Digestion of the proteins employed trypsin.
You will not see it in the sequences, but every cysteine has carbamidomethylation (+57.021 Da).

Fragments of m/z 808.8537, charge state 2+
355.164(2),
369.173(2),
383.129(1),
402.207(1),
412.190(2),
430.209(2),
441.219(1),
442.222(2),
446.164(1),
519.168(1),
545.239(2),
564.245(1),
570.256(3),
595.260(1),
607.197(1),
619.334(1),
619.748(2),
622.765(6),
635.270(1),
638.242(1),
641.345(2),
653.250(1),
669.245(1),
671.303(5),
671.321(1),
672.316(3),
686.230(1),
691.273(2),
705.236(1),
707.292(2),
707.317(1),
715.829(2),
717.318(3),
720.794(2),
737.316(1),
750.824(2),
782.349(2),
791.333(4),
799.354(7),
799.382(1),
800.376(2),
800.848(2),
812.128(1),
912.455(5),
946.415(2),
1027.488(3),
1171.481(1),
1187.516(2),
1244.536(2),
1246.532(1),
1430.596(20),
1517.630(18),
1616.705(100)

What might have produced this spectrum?
1. VSWGCDLQTEHER (very strong)

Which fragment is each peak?
1616.705 = precursor, 1430.596 = y11, 1517.630 = y12, 622.765 = y10^2+, 912.455 = y7, 671.303 = y5, 1027.488 = y8, 570.256 = y4, 1187.516 = y9, 782.349 = y6-NH3, 1244.536 = y10, 750.824 = y12-NH3^2+, 430.209 = b4, 946.415 = b8, 412.190 = b4-H2O, 707.292 = y11-NH3^2+, 441.219 = y3, 799.382 = y6, 519.168 = int(WGCD)

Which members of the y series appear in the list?
y3, y4, y5, y6, y7, y8, y9, y10, y11 and y12.

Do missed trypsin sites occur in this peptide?
Zero.

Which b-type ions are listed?
b4 and b8.